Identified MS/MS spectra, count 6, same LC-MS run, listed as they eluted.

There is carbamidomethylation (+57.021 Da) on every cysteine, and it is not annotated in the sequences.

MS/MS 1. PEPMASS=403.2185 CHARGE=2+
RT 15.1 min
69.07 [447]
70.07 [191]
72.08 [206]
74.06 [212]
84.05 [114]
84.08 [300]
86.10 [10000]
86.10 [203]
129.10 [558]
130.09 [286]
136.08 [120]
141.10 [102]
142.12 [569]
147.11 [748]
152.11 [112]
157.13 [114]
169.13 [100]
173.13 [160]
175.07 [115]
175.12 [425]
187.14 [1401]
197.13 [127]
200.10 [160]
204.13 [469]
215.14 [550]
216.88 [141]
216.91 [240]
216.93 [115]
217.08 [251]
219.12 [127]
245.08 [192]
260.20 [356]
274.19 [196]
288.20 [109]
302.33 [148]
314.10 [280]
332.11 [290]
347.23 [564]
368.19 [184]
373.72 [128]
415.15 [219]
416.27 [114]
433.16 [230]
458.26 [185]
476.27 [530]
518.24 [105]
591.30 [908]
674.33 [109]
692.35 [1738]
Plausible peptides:
- ITDESLK: 99%
Fragment assignments:
mz,ion
74.06,Imm-T
84.05,Imm-E-H2O
84.08,Imm-K-NH3
86.10,Imm-L/I
129.10,y1-H2O
130.09,y1-NH3
147.11,y1
187.14,a2
197.13,b2-H2O
215.14,b2
217.08,int TD
245.08,int DE
260.20,y2
314.10,int DES-H2O
332.11,int DES
347.23,y3
433.16,int TDES
458.26,y4-H2O
476.27,y4
591.30,y5
674.33,y6-H2O
692.35,y6

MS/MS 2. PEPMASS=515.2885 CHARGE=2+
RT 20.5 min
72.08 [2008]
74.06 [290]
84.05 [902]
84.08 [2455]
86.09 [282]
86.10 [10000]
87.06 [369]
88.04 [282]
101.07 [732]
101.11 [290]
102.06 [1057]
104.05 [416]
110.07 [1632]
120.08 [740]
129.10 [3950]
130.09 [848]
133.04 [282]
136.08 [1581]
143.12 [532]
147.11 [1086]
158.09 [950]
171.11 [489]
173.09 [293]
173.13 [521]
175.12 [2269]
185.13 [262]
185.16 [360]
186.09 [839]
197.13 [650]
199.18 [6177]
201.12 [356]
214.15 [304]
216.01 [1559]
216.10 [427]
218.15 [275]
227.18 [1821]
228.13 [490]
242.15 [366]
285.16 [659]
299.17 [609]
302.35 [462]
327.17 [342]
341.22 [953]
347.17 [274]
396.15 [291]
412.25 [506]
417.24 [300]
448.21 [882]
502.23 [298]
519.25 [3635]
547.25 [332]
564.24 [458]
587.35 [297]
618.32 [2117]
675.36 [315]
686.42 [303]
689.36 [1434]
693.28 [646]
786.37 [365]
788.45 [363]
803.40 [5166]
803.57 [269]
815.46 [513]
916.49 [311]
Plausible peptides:
- LINAVATGDR: 99%
Fragment assignments:
mz,ion
72.08,Imm-V
74.06,Imm-T
86.10,Imm-L/I
87.06,Imm-N
88.04,Imm-D
143.12,int AV-CO
158.09,y1-NH3
171.11,int AV
173.09,int AT
175.12,y1
186.09,int NA
199.18,a2
227.18,b2
228.13,int IN
242.15,int AVA
285.16,int NAV
299.17,int INA
341.22,b3
347.17,y3
412.25,b4
448.21,y4
502.23,y5-NH3
519.25,y5
618.32,y6
689.36,y7
803.40,y8
916.49,y9

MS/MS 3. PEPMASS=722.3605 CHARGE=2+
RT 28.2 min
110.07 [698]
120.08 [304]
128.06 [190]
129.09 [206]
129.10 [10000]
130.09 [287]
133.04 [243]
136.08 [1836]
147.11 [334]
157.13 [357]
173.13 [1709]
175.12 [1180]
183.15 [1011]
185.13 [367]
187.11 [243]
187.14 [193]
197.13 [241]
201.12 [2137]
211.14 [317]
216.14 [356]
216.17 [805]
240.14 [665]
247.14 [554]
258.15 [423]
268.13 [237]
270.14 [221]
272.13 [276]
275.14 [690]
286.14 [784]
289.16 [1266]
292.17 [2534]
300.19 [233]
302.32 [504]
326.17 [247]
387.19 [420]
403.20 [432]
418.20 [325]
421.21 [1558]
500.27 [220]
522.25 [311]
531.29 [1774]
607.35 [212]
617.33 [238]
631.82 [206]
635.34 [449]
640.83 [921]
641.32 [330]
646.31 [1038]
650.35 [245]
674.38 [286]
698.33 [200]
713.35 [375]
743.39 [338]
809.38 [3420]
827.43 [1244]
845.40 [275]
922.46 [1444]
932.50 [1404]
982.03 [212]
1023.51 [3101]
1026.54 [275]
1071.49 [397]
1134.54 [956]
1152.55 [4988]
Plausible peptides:
- YKETIYDLENR: 99%
Fragment assignments:
mz,ion
136.08,Imm-Y
175.12,y1
240.14,int KE-H2O
258.15,int KE
272.13,y2-NH3
275.14,b2-NH3
289.16,y2
292.17,b2
403.20,b3-H2O
418.20,y3
421.21,b3
522.25,b4
531.29,y4
607.35,a5
617.33,b5-H2O
631.82,y10-H2O++
635.34,b5
640.83,y10++
646.31,y5
713.35,precursor-H2O++
809.38,y6
922.46,y7
1023.51,y8
1134.54,y9-H2O
1152.55,y9

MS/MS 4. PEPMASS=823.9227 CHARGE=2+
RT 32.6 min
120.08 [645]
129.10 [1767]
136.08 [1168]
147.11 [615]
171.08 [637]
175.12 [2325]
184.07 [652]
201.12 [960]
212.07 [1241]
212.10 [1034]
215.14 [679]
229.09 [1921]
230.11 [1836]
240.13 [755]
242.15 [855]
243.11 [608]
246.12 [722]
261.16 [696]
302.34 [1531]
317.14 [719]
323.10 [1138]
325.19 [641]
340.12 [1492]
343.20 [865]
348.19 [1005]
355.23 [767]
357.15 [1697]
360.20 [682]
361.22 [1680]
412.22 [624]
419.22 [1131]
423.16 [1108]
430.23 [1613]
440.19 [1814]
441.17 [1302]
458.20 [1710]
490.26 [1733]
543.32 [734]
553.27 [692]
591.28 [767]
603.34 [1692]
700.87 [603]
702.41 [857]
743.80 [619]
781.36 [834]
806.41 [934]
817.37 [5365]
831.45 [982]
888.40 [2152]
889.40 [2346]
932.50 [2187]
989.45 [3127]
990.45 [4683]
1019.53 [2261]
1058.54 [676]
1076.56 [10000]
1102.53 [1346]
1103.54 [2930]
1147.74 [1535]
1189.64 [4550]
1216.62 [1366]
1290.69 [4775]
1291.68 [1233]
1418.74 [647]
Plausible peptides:
- NNQTLGSTEVIESVR: 99%
Fragment assignments:
mz,ion
175.12,y1
212.07,b2-NH3
212.10,int QT-H2O
215.14,int TL
229.09,b2
230.11,int QT
243.11,int NQ
325.19,int QTL-H2O
340.12,b3-NH3
343.20,int QTL
357.15,b3
361.22,y3
440.19,b4-H2O
441.17,b4-NH3
458.20,b4
490.26,y4
553.27,b5-H2O
603.34,y5
700.87,y13-H2O++
702.41,y6
831.45,y7
932.50,y8
1019.53,y9
1058.54,y10-H2O
1076.56,y10
1189.64,y11
1290.69,y12
1418.74,y13

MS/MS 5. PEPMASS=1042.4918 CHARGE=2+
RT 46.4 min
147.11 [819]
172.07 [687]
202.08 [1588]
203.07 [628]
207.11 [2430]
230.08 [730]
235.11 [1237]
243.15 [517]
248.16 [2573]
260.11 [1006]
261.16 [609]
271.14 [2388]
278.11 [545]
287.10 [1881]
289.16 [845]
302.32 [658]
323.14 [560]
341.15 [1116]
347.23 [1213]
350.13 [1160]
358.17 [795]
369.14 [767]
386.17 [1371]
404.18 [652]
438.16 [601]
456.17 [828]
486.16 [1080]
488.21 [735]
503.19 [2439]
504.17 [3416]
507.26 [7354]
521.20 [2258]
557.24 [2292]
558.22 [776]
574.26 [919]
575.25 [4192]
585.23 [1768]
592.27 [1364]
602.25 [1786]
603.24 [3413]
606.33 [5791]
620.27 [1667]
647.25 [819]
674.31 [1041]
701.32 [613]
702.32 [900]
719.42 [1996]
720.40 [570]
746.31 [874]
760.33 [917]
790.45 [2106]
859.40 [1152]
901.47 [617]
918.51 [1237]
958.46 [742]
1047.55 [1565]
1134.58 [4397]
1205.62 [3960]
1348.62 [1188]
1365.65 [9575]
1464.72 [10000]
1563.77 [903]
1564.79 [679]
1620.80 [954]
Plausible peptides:
- SFDNGVVCASEQAIVCVTK: 99%
Fragment assignments:
mz,ion
147.11,y1
172.07,int NG
202.08,int DN-CO
207.11,a2
230.08,int DN
235.11,b2
248.16,y2
260.11,int VC
271.14,int NGV
287.10,int DNG
347.23,y3
350.13,b3
386.17,int DNGV
503.19,b5-H2O
504.17,b5-NH3
507.26,y4
521.20,b5
592.27,a6
602.25,b6-H2O
603.24,b6-NH3
606.33,y5
620.27,b6
790.45,y7
918.51,y8
1047.55,y9
1134.58,y10
1205.62,y11
1348.62,y12-NH3
1365.65,y12
1464.72,y13
1620.80,y15

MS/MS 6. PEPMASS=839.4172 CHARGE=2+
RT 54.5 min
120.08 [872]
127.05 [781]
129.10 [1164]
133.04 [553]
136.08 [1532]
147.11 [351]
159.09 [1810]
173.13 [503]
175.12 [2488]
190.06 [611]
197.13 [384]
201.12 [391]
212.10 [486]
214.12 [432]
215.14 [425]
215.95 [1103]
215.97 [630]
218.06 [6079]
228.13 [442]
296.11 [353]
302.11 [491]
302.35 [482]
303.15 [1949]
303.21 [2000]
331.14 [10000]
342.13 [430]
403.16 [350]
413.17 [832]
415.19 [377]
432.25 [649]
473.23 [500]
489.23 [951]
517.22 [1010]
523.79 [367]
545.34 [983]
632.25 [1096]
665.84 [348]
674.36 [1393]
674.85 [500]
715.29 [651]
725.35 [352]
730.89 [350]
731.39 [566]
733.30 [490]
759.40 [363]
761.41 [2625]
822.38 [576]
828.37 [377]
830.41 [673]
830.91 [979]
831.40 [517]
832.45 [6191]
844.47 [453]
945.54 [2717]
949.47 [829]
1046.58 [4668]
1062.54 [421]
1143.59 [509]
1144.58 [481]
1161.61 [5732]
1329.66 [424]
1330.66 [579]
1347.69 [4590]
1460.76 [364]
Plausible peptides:
- CGLWDTIASELEKR: 99%
Fragment assignments:
mz,ion
133.04,a1
159.09,Imm-W
175.12,y1
190.06,a2
197.13,int TI-H2O
215.14,int TI
218.06,b2
302.11,int WD
303.15,a3
303.21,y2
331.14,b3
403.16,int WDT
415.19,int LWD
432.25,y3
489.23,a4
517.22,b4
523.79,y9++
545.34,y4
632.25,b5
665.84,y11-NH3++
715.29,b6-H2O
730.89,y12++
731.39,y12++ isotope
733.30,b6
759.40,y13++
761.41,y6
828.37,b7-H2O
830.41,precursor-H2O++
830.91,precursor-NH3++
832.45,y7
945.54,y8
1046.58,y9
1143.59,y10-H2O
1144.58,y10-NH3
1161.61,y10
1330.66,y11-NH3
1347.69,y11
1460.76,y12

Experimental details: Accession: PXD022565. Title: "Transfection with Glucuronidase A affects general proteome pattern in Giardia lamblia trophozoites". Organism of origin: Giardia duodenalis assemblage B. Recorded for this sample: strain: WBC6; material: trophozoites; genotype: wild type (untransfected); medium: modified TYI-S-33. The digestion used trypsin. The mass spectrometer used was Q Exactive HF, with HCD as the fragmentation method.